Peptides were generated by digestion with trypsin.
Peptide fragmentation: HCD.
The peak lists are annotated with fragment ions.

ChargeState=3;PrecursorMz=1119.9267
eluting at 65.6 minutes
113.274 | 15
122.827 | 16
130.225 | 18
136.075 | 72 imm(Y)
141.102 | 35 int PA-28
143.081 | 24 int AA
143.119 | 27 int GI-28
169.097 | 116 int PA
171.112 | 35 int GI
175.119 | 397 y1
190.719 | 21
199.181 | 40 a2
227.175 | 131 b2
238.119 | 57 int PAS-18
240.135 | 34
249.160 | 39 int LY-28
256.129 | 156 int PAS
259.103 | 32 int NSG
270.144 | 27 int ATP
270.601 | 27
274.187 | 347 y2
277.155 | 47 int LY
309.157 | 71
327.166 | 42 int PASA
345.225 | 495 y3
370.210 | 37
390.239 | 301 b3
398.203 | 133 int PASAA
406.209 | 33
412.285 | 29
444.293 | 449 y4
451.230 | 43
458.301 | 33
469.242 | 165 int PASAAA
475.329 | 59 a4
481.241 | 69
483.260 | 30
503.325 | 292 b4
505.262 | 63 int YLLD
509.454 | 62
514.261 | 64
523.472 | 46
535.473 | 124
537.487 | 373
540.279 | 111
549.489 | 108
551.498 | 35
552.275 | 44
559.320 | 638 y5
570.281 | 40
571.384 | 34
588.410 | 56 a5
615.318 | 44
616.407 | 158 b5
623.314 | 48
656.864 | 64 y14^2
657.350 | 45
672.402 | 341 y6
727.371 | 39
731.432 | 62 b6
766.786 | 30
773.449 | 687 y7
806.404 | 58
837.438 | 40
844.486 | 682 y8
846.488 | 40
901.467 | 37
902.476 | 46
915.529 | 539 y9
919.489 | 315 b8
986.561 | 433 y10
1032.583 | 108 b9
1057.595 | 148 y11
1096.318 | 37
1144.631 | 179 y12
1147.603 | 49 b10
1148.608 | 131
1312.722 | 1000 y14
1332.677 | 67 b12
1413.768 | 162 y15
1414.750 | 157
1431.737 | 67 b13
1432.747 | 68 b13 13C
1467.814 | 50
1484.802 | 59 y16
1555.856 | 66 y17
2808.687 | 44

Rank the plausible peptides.
LLYLLDGMLDGQVNSGIAATPASAAAATLDVAVR
Confidence: confident, 99%
Lower-ranked matches: none found

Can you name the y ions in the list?
y1, y2, y3, y4, y5, y6, y7, y8, y9, y10, y11, y12, y14, y15, y16 and y17.

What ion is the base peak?
m/z 1312.722 corresponds to y14, i.e. the last 14 residues (PASAAAATLDVAVR), charge 1+.

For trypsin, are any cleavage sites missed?
No missed cleavages.

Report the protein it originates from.
Polyamine deacetylase HDAC10 (HDAC10, Q969S8), residues 463 to 496.